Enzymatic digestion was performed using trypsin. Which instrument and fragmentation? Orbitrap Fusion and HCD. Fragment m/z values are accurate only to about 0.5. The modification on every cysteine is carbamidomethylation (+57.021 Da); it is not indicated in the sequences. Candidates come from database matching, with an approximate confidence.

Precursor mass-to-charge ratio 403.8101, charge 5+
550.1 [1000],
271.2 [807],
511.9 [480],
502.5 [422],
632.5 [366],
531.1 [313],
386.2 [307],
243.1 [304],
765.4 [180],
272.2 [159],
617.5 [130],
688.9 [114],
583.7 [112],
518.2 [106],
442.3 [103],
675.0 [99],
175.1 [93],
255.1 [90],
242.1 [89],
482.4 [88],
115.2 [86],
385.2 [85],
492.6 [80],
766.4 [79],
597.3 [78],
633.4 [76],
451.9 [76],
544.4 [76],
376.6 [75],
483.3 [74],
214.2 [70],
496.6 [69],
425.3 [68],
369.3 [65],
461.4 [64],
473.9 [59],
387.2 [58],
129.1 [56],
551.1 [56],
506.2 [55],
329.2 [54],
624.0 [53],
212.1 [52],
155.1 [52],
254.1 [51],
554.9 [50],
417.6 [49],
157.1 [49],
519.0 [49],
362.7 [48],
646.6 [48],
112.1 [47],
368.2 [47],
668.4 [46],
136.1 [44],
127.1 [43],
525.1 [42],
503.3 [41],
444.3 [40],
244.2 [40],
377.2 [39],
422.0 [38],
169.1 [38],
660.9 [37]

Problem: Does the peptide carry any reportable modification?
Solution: No, none.

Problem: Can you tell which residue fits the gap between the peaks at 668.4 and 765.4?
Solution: Delta = 97.0; match: proline (P) (residue mass 97.1).

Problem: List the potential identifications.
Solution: RGGPGGNRPMGGRPAGGPGGPR
How sure: high, 99%

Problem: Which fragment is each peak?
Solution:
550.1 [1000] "y18^3",
271.2 [807] "b3",
511.9 [480] "b17^3 or y16^3",
502.5 [422] "?",
632.5 [366] "y14^2",
531.1 [313] "y17^3",
386.2 [307] "y4",
243.1 [304] "a3",
765.4 [180] "y9",
272.2 [159] "y2",
617.5 [130] "?",
688.9 [114] "?",
583.7 [112] "y13^2",
518.2 [106] "y12^2",
442.3 [103] "?",
675.0 [99] "?",
175.1 [93] "y1",
255.1 [90] "y2-NH3",
242.1 [89] "?",
482.4 [88] "b6",
115.2 [86] "?",
385.2 [85] "?",
492.6 [80] "?",
766.4 [79] "y9 M+1",
597.3 [78] "y7",
633.4 [76] "?",
451.9 [76] "?",
544.4 [76] "?",
376.6 [75] "?",
483.3 [74] "?",
214.2 [70] "b2",
496.6 [69] "?",
425.3 [68] "b5",
369.3 [65] "?",
461.4 [64] "?",
473.9 [59] "?",
387.2 [58] "y4 M+1",
129.1 [56] "a1",
551.1 [56] "?",
506.2 [55] "?",
329.2 [54] "y3",
624.0 [53] "?",
212.1 [52] "?",
155.1 [52] "?",
254.1 [51] "?",
554.9 [50] "?",
417.6 [49] "?",
157.1 [49] "y1-H2O",
519.0 [49] "?",
362.7 [48] "?",
646.6 [48] "?",
112.1 [47] "?",
368.2 [47] "?",
668.4 [46] "y8",
136.1 [44] "?",
127.1 [43] "?",
525.1 [42] "?",
503.3 [41] "?",
444.3 [40] "?",
244.2 [40] "?",
377.2 [39] "?",
422.0 [38] "?",
169.1 [38] "?",
660.9 [37] "?"

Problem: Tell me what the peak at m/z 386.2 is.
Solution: The peak at m/z 386.2 belongs to y4, i.e. the last 4 residues (GGPR), charge 1+.

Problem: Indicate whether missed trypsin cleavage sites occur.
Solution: Cleavage did not occur after R1; the total is 1.

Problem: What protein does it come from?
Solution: DEAD/DEAH box helicase (N4G62_11315, A0ABU5LRQ4, Sphingomonas sanguinis), residues 542 to 563.

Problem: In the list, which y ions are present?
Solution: y1, y2, y3, y4, y7, y8, y9, y12, y13, y14, y17 and y18.